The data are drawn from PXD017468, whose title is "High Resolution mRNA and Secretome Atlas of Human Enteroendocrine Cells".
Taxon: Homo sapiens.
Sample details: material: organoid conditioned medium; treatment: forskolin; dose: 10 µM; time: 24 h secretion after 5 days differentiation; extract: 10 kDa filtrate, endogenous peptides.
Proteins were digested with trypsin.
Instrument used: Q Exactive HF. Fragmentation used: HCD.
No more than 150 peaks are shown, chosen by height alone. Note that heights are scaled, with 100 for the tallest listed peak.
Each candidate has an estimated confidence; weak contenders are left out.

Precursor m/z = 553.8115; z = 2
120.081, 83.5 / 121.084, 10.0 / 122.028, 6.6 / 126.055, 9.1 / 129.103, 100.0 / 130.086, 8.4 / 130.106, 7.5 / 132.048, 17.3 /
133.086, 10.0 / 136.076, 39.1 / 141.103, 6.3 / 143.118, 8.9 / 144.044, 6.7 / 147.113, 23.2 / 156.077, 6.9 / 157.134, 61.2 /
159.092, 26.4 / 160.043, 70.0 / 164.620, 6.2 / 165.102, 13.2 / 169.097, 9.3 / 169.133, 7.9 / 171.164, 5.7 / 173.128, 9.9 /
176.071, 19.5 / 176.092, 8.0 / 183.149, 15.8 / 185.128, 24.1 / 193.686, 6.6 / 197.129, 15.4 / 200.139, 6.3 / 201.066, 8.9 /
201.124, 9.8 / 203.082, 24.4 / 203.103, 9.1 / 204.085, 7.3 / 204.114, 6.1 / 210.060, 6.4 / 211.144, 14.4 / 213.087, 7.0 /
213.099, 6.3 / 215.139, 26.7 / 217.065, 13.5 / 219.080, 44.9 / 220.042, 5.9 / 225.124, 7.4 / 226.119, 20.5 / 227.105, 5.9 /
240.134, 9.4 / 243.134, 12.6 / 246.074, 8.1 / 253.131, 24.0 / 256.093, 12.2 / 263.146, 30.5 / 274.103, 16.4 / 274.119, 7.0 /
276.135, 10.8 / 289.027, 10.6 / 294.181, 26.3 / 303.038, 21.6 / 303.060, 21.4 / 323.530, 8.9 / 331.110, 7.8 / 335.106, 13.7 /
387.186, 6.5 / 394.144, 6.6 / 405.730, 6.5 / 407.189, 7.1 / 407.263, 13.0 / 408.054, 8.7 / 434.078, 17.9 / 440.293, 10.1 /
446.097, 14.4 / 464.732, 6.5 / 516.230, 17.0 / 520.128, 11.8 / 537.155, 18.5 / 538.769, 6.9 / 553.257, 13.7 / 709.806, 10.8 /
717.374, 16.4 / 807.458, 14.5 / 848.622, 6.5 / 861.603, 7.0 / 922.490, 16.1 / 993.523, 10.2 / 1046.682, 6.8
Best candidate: LADSALEIFK
Chance of being right: 95%
Modifications: none
Elemental formula: C51H83N11O16
Monoisotopic mass: 1105.6019 Da
Error: +5.9 ppm
Share of listed intensity explained: 32%
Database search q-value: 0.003
Organism: Homo sapiens
Peptide ends: one end was not made by the enzyme
Residues the ladder does not order: A5-E7
Fragment annotation: 120.081 immonium F; 121.084 immonium F M+1; 129.103 y1-H2O; 130.086 y1-NH3; 130.106 y1-H2O M+1; 147.113 y1; 157.134 a2; 185.128 b2; 256.093 int. ADS-H2O; 274.103 int. ADS; 294.181 y2; 387.186 b4; 407.263 y3; 807.458 y7; 922.490 y8; 993.523 y9